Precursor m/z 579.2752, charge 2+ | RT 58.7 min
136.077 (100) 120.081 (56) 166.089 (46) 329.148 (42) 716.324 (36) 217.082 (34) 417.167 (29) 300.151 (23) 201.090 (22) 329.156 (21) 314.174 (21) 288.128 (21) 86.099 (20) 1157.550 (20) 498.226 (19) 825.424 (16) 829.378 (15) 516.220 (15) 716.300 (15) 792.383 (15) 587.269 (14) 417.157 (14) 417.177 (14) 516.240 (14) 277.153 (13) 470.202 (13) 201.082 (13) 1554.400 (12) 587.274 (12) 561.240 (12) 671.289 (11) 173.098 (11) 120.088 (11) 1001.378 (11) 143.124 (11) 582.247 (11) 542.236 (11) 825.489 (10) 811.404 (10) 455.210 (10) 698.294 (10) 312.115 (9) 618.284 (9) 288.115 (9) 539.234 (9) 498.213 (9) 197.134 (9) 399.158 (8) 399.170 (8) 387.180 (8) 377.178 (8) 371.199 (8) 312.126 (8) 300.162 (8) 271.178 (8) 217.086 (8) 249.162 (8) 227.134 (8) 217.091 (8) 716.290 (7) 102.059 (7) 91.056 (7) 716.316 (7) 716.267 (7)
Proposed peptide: SEAEVAELYF
Match probability: 0.99
Close rivals: n/a
Formula: C53H76N10O19
Precursor mass error: +6.1 ppm
Explained intensity: 41%
Backbone bonds with an ion: 8 of 9
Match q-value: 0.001
Species: Homo sapiens
Neutral mass: 1156.536 Da
Order not shown by the fragments: S1-E2
Assigned peaks: 86.099 is L/I immonium; 120.081 is F immonium; 136.077 is Y immonium; 166.089 is y1; 217.082 is b2; 288.115 is b3; 314.174 is int AEL; 329.148 is y2; 399.158 is b4-18; 417.157 is b4; 498.213 is b5-18; 516.240 is b5; 587.269 is b6; 698.294 is b7-18; 716.316 is b7; 829.378 is b8

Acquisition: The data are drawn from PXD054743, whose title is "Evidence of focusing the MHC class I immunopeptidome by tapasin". Derived from Homo sapiens. Conditions of this sample: strain: LCL 721.220; material: B-lymphoblast cell line; genotype: HLA-B*44:05 with tapasin; extract: MHC class I immunoaffinity purified peptides, acid eluted; fraction: 6. The samples were not digested with a protease. Data were collected on TripleTOF 5600.